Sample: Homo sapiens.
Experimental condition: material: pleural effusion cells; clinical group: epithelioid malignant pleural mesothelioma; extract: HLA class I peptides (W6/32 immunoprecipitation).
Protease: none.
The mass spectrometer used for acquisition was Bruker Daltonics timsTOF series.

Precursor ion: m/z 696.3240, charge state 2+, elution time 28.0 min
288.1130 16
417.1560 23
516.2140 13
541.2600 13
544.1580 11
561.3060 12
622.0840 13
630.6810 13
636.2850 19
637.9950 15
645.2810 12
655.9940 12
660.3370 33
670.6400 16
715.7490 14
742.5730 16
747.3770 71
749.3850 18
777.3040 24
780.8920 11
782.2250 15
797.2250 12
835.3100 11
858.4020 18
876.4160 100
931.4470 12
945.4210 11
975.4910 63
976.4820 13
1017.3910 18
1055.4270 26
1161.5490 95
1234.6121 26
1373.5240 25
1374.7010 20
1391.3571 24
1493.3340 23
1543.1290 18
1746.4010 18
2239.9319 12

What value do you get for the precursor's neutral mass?
1390.633 Da, obtained as 2 × (m/z − 1.00728).

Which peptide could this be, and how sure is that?
TEGEVESGELRW
Estimated probability: 0.99

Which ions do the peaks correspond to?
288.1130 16 b(3)
417.1560 23 b(4)
516.2140 13 b(5)
541.2600 13 none
544.1580 11 none
561.3060 12 none
622.0840 13 none
630.6810 13 none
636.2850 19 none
637.9950 15 none
645.2810 12 b(6)
655.9940 12 none
660.3370 33 y(5)
670.6400 16 none
715.7490 14 none
742.5730 16 none
747.3770 71 y(6)
749.3850 18 none
777.3040 24 none
780.8920 11 none
782.2250 15 none
797.2250 12 none
835.3100 11 none
858.4020 18 y(7)-18
876.4160 100 y(7)
931.4470 12 none
945.4210 11 none
975.4910 63 y(8)
976.4820 13 y(8) 13C
1017.3910 18 none
1055.4270 26 none
1161.5490 95 y(10)
1234.6121 26 none
1373.5240 25 none
1374.7010 20 none
1391.3571 24 none
1493.3340 23 none
1543.1290 18 none
1746.4010 18 none
2239.9319 12 none

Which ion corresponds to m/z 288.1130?
What appears at m/z 288.1130 is b(3), namely the first 3 residues (TEG), charge 1+.

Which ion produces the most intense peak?
The identity of the m/z 876.4160 peak is y(7): the last 7 residues (ESGELRW), charge 1+.